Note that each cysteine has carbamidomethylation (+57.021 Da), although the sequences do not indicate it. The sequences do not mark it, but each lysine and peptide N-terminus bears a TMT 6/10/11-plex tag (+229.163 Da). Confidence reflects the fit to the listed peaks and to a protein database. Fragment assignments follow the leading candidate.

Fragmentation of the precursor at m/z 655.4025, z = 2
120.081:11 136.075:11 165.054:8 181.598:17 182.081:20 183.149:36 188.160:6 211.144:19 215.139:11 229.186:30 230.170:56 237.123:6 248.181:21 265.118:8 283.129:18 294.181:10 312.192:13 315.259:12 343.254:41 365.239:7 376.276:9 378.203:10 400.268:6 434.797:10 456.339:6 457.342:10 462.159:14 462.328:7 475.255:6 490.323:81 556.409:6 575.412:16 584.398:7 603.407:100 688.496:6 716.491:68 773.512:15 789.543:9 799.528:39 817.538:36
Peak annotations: imm. F 120.081, imm. Y 136.075, y1 182.081, PL-28 internal 183.149, PL internal 211.144, LT internal 215.139, tag ion 230.170, y2-18 265.118, y2 283.129, LTP-18 internal 294.181, LTP internal 312.192, a1 315.259, b1 343.254, y3-18 378.203, a2 462.328, y4-18 475.255, b2 490.323, a3 575.412, b3 603.407, a4 688.496, b4 716.491, a5 789.543, b5-18 799.528, b5 817.538
Suggested sequence: LFILTPLTY, high, 99%
Calculated monoisotopic mass: 1308.7896 Da
Precursor error: +0.6 ppm
Share of listed intensity explained: 78%
Cleavages seen: 7 of 8
From protein: Vacuolar fusion protein MON1 homolog (Mon1a, B1WC06)
Organism: Rattus norvegicus
Measured neutral mass: 1308.790 Da

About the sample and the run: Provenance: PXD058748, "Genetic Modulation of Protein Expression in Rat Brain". The sample was sourced from Rattus norvegicus. Protease used: trypsin. The mass spectrometer used was Orbitrap Fusion, with HCD as the fragmentation method.